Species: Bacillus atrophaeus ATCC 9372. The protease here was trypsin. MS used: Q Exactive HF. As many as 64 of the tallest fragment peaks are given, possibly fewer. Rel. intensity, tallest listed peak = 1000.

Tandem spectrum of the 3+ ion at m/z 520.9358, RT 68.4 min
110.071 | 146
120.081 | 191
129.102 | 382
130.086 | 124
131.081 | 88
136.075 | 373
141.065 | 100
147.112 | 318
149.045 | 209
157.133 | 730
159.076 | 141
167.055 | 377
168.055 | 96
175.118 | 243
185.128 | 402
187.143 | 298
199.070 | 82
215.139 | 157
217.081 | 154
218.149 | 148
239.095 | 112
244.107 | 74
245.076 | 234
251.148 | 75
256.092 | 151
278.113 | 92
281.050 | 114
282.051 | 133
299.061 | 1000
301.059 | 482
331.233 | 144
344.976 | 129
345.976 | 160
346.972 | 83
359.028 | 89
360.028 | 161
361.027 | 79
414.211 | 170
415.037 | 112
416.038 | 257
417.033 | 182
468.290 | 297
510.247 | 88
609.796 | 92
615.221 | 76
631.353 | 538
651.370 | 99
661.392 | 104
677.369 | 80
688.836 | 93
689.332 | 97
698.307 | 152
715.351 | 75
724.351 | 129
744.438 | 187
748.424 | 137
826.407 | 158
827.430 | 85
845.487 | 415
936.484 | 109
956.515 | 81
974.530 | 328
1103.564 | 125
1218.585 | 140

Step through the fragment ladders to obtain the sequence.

Taking the precursor at m/z 520.9358 with its charge of 3+, we get a neutral mass of 1559.786 Da.

y ions in order from the C-terminus, measured from water plus a proton (19.018):
y1 147.112: +128.094 = K
y2 218.149: +71.037 = A
y3 331.233: +113.084 = L/I
y4 468.290: +137.057 = H
y5 631.353: +163.063 = Y
y6 744.438: +113.085 = L/I
y7 845.487: +101.049 = T
y8 974.530: +129.043 = E
y9 1103.564: +129.034 = E
y10 1218.585: +115.021 = D
From: last y ion; to: whole peptide (MH+); difference: 342.21 = residues not identified by this step

Partial sequence: <342.21>DEETLYHLAK. L = Leu or Ile.

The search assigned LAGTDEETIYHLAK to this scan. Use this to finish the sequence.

The gap of 342.21 is LAGT, calculated 342.190.
Whole peptide: calculated 1559.783 Da, measured 1559.786.

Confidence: firm, 99%
What each peak is: 110.071 -> imm. H; 129.102 -> y1-H2O; 130.086 -> y1-NH3; 131.081 -> int(GT-CO); 136.075 -> imm. Y; 141.065 -> int(GT-H2O); 147.112 -> y1; 157.133 -> a2; 159.076 -> int(GT); 185.128 -> b2; 187.143 -> int(TI-CO); 199.070 -> int(TD-H2O); 215.139 -> int(TI); 217.081 -> int(TD); 218.149 -> y2; 245.076 -> int(DE); 251.148 -> int(HL); 331.233 -> y3; 414.211 -> int(IYH); 468.290 -> y4; 609.796 -> y10++; 631.353 -> y5; 688.836 -> y12++; 689.332 -> y12++ 13C; 715.351 -> y13-H2O++; 724.351 -> y13++; 744.438 -> y6; 845.487 -> y7; 956.515 -> y8-H2O; 974.530 -> y8; 1103.564 -> y9; 1218.585 -> y10